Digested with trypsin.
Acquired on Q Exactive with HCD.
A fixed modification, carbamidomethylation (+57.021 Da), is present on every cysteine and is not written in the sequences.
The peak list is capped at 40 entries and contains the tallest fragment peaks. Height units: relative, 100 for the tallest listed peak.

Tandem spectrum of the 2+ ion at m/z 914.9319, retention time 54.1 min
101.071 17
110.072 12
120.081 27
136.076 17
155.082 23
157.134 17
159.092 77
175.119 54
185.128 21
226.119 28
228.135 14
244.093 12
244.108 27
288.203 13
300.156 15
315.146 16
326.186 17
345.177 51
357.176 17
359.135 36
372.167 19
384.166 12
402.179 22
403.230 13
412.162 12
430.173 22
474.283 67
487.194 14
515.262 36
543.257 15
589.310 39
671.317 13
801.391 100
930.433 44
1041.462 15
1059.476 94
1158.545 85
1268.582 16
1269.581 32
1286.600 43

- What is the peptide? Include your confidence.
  {"IADGWQVEEPDDWLR": 0.99}

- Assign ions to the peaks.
  175.119 y1, 288.203 y2, 474.283 y3, 589.310 y4, 801.391 y6, 930.433 y7, 1059.476 y8, 1158.545 y9, 1286.600 y10, 185.128 b2, 300.156 b3, 357.176 b4, 543.257 b5, 671.317 b6, 1041.462 y8-H2O, 1268.582 y10-H2O, 1269.581 y10-NH3, 157.134 a2, 515.262 a5, 228.135 int QV, 244.093 int ADG, 244.108 int GW, 315.146 int WQ, 359.135 int DGW, 372.167 int GWQ, 430.173 int ADGW, 487.194 int DGWQ, 101.071 immonium Q, 159.092 immonium W

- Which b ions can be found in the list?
  b2, b3, b4, b5 and b6.